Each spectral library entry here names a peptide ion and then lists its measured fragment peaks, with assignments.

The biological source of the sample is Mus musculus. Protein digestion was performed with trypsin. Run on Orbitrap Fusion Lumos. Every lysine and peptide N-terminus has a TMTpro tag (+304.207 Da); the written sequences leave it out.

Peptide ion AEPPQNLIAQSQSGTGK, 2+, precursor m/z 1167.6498
<230.1697, 11>
<305.2138, 18> (cleaved tag)
<323.1708, 5> (int. PPQ)
<348.2566, 12> (a1)
<376.2511, 44> (b1)
<388.2875, 4>
<437.2142, 9> (int. PPQN)
<451.3186, 15> (y1)
<477.2980, 16> (a2)
<505.2936, 100> (b2)
<508.3407, 20> (y2)
<522.3052, 11>
<550.2969, 18> (int. PPQNL)
<602.3464, 17> (b3)
<609.3891, 12> (y3)
<635.3892, 6>
<663.3821, 18> (int. PPQNLI)
<666.4107, 22> (y4)
<734.4196, 12>
<753.4414, 24> (y5)
<792.4240, 5>
<827.4576, 8> (b5)
<862.4773, 7>
<864.4700, 5> (y6-NH3)
<881.4988, 13> (y6)
<913.4992, 5> (a6)
<941.4997, 19> (b6)
<968.5314, 28> (y7)
<1054.5809, 17> (b7)
<1061.5570, 5>
<1077.5636, 5>
<1096.5895, 20> (y8)
<1238.7015, 9> (b9)
<1280.7120, 14> (y10)
<1366.7649, 6> (b10)
<1393.7953, 7> (y11)
<1507.8370, 6> (y12)
<1669.8540, 6>
<1812.9841, 5> (y15-NH3)
<1830.0004, 56> (y15)
Match confidence: confident, 99%

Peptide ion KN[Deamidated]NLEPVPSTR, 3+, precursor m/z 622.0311
<110.0713, 7>
<175.1190, 18> (y1)
<216.0979, 8>
<230.1703, 28>
<233.1803, 7>
<305.2144, 14> (cleaved tag)
<323.2253, 13>
<388.2888, 9>
<443.2255, 18> (y4-NH3)
<451.3207, 11>
<460.2522, 25> (y4)
<508.3422, 6>
<548.3735, 24>
<582.3986, 11>
<590.3339, 9>
<656.3734, 61> (y6)
<661.4575, 7>
<663.4018, 6>
<695.4844, 19>
<785.4160, 8> (y7)
<851.9757, 21>
<852.5450, 18> (b2)
<898.4995, 8> (y8)
<966.5884, 13> (b3)
<1012.5435, 39> (y9)
<1013.6846, 7>
<1051.6766, 7> (a4)
<1079.6743, 8> (b4)
<1086.7257, 15>
<1087.7316, 64>
<1127.5703, 14> (y10)
<1208.7139, 32> (b5)
<1242.8496, 100>
<1305.7656, 9> (b6)
<1404.8342, 7> (b7)
<1525.7860, 7>
<1541.8052, 12>
<1543.8086, 23>
<1549.8289, 17>
<1703.9465, 50>
Match confidence: confident, 99%